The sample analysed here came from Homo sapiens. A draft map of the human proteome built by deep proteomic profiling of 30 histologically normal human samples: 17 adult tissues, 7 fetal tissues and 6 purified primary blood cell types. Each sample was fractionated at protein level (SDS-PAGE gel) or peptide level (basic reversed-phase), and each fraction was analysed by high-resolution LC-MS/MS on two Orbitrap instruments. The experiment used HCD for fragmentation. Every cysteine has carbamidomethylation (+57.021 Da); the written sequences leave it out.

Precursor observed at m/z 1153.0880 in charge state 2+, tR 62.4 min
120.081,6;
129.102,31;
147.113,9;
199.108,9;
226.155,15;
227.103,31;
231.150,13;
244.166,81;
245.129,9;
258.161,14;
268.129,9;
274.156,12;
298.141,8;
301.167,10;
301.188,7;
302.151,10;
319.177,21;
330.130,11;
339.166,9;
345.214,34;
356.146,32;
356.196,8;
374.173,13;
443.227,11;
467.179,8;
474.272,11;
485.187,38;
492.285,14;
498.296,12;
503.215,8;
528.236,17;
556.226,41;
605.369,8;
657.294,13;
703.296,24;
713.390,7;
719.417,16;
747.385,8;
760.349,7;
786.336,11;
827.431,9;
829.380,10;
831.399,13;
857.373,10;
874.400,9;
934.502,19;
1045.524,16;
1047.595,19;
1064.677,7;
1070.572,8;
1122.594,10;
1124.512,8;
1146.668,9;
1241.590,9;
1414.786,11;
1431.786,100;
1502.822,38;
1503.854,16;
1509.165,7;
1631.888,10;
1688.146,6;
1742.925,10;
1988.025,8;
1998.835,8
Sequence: [+43.0058]-KFPEEEAPSTVLSQNLFTPK
Match confidence: secure
Modified residues: carbamylation on the N-terminus
Calculated mass: 2304.1638 Da
Cleavages seen: 13 of 19
From protein: Dolichyl-diphosphooligosaccharide--protein glycosyltransferase subunit 2 (RPN2, P04844)
Precursor neutral mass: 2304.161 Da
Interpreted peaks:
120.081,6 [F immonium];
129.102,31 [y1-H2O];
147.113,9 [y1];
199.108,9 [internal TP];
226.155,15 [y2-H2O];
227.103,31 [internal PE];
231.150,13 [?];
244.166,81 [y2];
245.129,9 [internal FP];
258.161,14 [?];
268.129,9 [?];
274.156,12 [?];
298.141,8 [internal EAP];
301.167,10 [b2-H2O];
301.188,7 [?];
302.151,10 [b2-NH3];
319.177,21 [b2];
330.130,11 [internal EEA];
339.166,9 [?];
345.214,34 [y3];
356.146,32 [internal PEE];
356.196,8 [internal QNL];
374.173,13 [internal FPE];
443.227,11 [internal LSQN];
467.179,8 [?];
474.272,11 [y4-H2O];
485.187,38 [internal PEEE];
492.285,14 [y4];
498.296,12 [internal PSTVL];
503.215,8 [internal FPEE];
528.236,17 [b4-NH3];
556.226,41 [internal PEEEA];
605.369,8 [y5];
657.294,13 [b5-NH3];
703.296,24 [?];
713.390,7 [?];
719.417,16 [y6];
747.385,8 [?];
760.349,7 [?];
786.336,11 [b6-NH3];
827.431,9 [?];
829.380,10 [?];
831.399,13 [?];
857.373,10 [b7-NH3];
874.400,9 [b7];
934.502,19 [y8];
1045.524,16 [?];
1047.595,19 [y9];
1064.677,7 [?];
1070.572,8 [?];
1122.594,10 [?];
1124.512,8 [?];
1146.668,9 [y10];
1241.590,9 [b11-NH3];
1414.786,11 [y13-NH3];
1431.786,100 [y13];
1502.822,38 [y14];
1503.854,16 [?];
1509.165,7 [?];
1631.888,10 [y15];
1688.146,6 [?];
1742.925,10 [y16-H2O];
1988.025,8 [?];
1998.835,8 [?]